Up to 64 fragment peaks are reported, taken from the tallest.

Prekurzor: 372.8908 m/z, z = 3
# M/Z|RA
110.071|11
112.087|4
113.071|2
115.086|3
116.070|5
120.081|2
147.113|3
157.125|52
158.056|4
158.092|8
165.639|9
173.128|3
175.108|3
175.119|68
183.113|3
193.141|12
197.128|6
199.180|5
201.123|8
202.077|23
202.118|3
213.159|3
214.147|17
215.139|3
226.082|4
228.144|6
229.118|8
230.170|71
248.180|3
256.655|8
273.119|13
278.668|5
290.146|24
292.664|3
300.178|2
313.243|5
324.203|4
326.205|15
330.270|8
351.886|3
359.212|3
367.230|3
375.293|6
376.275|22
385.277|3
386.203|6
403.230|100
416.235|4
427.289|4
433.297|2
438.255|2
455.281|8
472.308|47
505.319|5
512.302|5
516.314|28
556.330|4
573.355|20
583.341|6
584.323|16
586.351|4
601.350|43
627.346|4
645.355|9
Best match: K[TMT6plex]NEILDR
Certainty: 85%
Competing matches: something unlisted (15%)
Mods: a TMT 6/10/11-plex tag on K1
Molecular formula: C45[13C]4H86N13[15N]O15
Precursor mass error: +0.4 ppm
Intensity explained: 64%
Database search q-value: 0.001
Observed mass: 1115.651 Da
Order taken from the database: K1-N2
Assigned peaks:
y3 403.230
intact tag 230.170
y1 175.119
b2 472.308
b3 601.350
y4 516.314
y2 290.146
a3 573.355
b3-NH3 584.323
y2-NH3 273.119
y5 645.355
y1-NH3 158.092
a1 330.270
int. LD 229.118
b2-NH3 455.281
int. LD-CO 201.123
b2-NH3^2 228.144
y3-NH3 386.203
b3-H2O 583.341
y5-H2O 627.346
imm R-NH3 112.087
b3-NH3^2 292.664
y3^2 202.118

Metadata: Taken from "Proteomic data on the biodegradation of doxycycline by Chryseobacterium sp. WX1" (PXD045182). Material from Chryseobacterium sp. P567 was analysed. Conditions of this sample: strain: WX1; material: cells; time: 24 h; medium: doxycycline degradation medium. Proteins were subjected to digestion with trypsin. The measurements used Orbitrap Exploris 480 as the mass spectrometer and HCD for fragmentation.